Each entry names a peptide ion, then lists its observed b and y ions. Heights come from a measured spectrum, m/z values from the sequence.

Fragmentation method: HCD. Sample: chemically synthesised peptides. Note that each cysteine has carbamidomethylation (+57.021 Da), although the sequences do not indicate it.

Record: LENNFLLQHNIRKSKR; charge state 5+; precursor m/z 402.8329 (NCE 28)
175.119	999 (y1)
243.134	74 (b2)
346.881	109 (y8+++)
357.177	56 (b3)
389.567	67 (y9+++)
394.267	33 (y6++)
427.262	765 (y10+++)
451.288	168 (y7++)
464.956	463 (y11+++)
471.220	182 (b4)
513.979	35 (y12+++)
519.818	539 (y8++)
583.847	398 (y9++)
618.288	78 (b5)
640.389	151 (y10++)

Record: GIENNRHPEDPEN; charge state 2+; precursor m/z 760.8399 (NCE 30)
359.156	919 (y3)
581.765	999 (b10++)
630.292	118 (b11++)
684.342	290 (b6)
694.813	318 (b12++)
700.278	403 (y6)
821.401	814 (b7)
1047.497	259 (b9)
1162.524	899 (b10)

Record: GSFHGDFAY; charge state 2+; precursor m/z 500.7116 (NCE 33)
182.081	999 (y1)
253.118	71 (y2)
429.188	83 (b4)
486.210	49 (b5)
601.237	173 (b6)
748.305	207 (b7)
819.342	128 (b8)

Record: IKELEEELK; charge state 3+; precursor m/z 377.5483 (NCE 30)
147.113	999 (y1)
186.118	35 (b3++)
242.186	276 (b2)
260.197	994 (y2)
307.181	12 (b5++)
371.229	808 (b3)
389.239	202 (y3)
484.313	75 (b4)
509.277	488 (y8++)
518.282	540 (y4)
613.356	38 (b5)
647.325	251 (y5)
742.398	90 (b6)
760.409	343 (y6)
871.441	261 (b7)
889.451	329 (y7)

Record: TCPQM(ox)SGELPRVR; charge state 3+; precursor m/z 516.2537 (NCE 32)
175.119	45 (y1)
262.086	202 (b2)
274.187	9 (y2)
320.716	49 (y5++)
413.748	18 (y7++)
457.264	68 (y8++)
527.341	16 (y4)
530.782	114 (y9++)
594.811	97 (y10++)
640.425	22 (y5)
643.338	999 (y11++)
826.489	8 (y7)
913.521	11 (y8)
1060.557	10 (y9)

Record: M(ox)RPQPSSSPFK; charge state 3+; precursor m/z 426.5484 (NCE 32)
147.113	380 (y1)
152.576	33 (b2++)
196.121	51 (y3++)
201.102	84 (b3++)
239.637	19 (y4++)
265.131	128 (b4++)
294.181	233 (y2)
304.144	325 (b2)
313.658	45 (b5++)
357.174	31 (b6++)
375.195	239 (y7++)
391.234	999 (y3)
401.197	130 (b3)
478.266	296 (y4)
529.255	902 (b4)
565.298	486 (y5)
565.801	20 (y10++)
626.308	13 (b5)
652.330	536 (y6)
749.383	590 (y7)
887.404	11 (b8)

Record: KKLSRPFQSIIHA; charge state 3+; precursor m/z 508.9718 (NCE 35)
129.102	929 (b2++)
227.114	999 (y2)
257.197	48 (b2)
307.211	18 (b5++)
340.198	117 (y3)
370.281	24 (b3)
456.751	13 (y8++)
493.301	35 (b8++)
536.817	213 (b9++)
540.314	35 (y5)
578.317	124 (y10++)
593.359	310 (b10++)
613.414	20 (b5)
634.859	419 (y11++)
649.901	204 (b11++)
668.373	25 (y6)
698.907	285 (y12++)
912.494	37 (y8)
985.594	11 (b8)
1072.626	23 (b9)
1185.710	45 (b10)

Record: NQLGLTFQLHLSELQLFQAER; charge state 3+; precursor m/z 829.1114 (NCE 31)
175.119	417 (y1)
243.109	999 (b2)
304.162	51 (y2)
356.193	320 (b3)
375.199	79 (y3)
413.214	77 (b4)
446.238	50 (y7++)
503.257	82 (y4)
650.326	208 (y5)
735.889	225 (y12++)
763.410	237 (y6)
792.431	178 (y13++)
891.468	233 (y7)
929.994	277 (y15++)
980.518	555 (y16++)
1004.552	174 (y8)
1037.060	226 (y17++)
1065.571	835 (y18++)
1122.113	885 (y19++)
1133.595	90 (y9)
1220.627	456 (y10)
1333.711	330 (y11)
1470.770	197 (y12)

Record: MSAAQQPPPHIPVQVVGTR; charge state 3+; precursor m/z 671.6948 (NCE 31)
175.119	31 (y1)
219.080	106 (b2)
290.117	159 (b3)
333.188	19 (y3)
361.154	87 (b4)
428.256	62 (y8++)
432.257	34 (y4)
484.798	18 (y9++)
489.213	68 (b5)
523.248	23 (b10++)
531.325	32 (y5)
553.327	61 (y10++)
601.854	135 (y11++)
617.271	70 (b6)
650.380	552 (y12++)
659.383	59 (y6)
698.907	999 (y13++)
714.324	10 (b7)
758.452	20 (y7)
762.936	7 (y14++)
826.965	11 (y15++)
855.505	723 (y8)
862.484	66 (y16++)
869.459	11 (b17++)
898.002	67 (y17++)
941.518	66 (y18++)
968.589	87 (y9)
1045.488	12 (b10)
1105.648	26 (y10)
1158.572	7 (b11)
1202.700	126 (y11)
1299.753	85 (y12)
1396.806	75 (y13)

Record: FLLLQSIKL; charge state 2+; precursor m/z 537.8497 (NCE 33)
132.102	66 (y1)
260.197	481 (y2)
261.160	989 (b2)
373.281	89 (y3)
374.244	225 (b3)
460.313	198 (y4)
487.328	34 (b4)
588.372	243 (y5)
615.386	22 (b5)
701.456	542 (y6)
814.540	999 (y7)
927.624	187 (y8)

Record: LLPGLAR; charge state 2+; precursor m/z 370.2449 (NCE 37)
175.119	370 (y1)
227.175	39 (b2)
246.156	93 (y2)
257.161	238 (y5++)
359.240	125 (y3)
416.262	999 (y4)
513.314	798 (y5)
626.398	13 (y6)